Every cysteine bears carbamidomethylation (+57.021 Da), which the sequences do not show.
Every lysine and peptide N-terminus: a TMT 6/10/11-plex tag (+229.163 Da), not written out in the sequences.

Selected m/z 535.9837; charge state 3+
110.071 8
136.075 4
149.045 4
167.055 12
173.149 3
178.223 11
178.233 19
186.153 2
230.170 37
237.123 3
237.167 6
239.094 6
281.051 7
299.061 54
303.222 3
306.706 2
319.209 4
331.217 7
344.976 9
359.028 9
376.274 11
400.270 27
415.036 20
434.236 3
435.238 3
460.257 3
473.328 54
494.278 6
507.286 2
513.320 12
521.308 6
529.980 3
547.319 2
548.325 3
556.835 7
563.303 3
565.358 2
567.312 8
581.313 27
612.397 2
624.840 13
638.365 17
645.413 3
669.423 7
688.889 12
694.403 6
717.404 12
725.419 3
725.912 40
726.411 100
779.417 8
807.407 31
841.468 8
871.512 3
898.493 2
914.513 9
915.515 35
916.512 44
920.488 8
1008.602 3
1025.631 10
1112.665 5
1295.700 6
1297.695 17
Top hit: TYSPELGRPK
Assignment confidence: secure, 99%
Calculated mass: 1604.9292 Da; Precursor mass error: +0.1 ppm; Intensity explained: 38%; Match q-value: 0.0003; Order not shown by the fragments: P4-E5, G7-R8
Peak annotations: 136.075 immonium Y | 230.170 whole tag | 237.167 y2++ | 303.222 a1 | 306.706 y3-NH3++ | 331.217 b1 | 376.274 y1 | 400.270 y5++ | 473.328 y2 | 494.278 b2 | 513.320 y7++ | 529.980 precursor-H2O+++ | 548.325 y8-NH3++ | 556.835 y8++ | 563.303 b3-H2O | 567.312 b8++ | 581.313 b3 | 612.397 y3-NH3 | 638.365 y9++ | 669.423 y4-NH3 | 779.417 a5 | 807.407 b5 | 920.488 b6 | 1008.602 y7-NH3 | 1025.631 y7 | 1112.665 y8

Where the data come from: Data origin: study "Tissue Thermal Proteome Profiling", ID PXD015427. The biological source of the sample is Rattus norvegicus. Proteins were proteolysed with trypsin. Data were collected with HCD fragmentation on Q Exactive.